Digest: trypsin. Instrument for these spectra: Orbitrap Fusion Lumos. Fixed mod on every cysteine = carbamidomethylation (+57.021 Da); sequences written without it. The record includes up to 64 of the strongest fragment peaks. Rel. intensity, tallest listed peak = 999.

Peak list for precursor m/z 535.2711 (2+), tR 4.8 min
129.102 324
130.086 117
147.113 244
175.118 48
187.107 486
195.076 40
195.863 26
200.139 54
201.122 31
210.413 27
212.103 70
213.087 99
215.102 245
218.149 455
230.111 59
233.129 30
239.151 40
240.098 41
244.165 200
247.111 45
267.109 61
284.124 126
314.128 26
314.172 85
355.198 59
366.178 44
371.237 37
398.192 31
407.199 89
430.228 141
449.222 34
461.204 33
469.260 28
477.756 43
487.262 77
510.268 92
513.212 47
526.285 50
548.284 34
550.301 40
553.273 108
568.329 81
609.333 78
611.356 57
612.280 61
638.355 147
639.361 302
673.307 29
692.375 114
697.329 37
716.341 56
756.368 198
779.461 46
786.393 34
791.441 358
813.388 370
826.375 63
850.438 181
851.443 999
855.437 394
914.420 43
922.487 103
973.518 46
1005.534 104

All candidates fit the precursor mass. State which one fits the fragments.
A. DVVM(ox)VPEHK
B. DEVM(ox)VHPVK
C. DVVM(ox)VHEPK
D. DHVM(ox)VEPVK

Answer: C

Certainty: very high, 99%
Fragment ions: 129.102 y1-H2O; 130.086 y1-NH3; 147.113 y1; 187.107 a2; 215.102 b2; 244.165 y2; 314.172 b3; 355.198 y3-H2O; 366.178 VHE internal; 461.204 b4; 477.756 y8++; 510.268 y4; 513.212 M(ox)VHE internal; 609.333 y5; 692.375 y6-CH4SO; 697.329 b6; 756.368 y6; 791.441 y7-CH4SO; 826.375 b7; 855.437 y7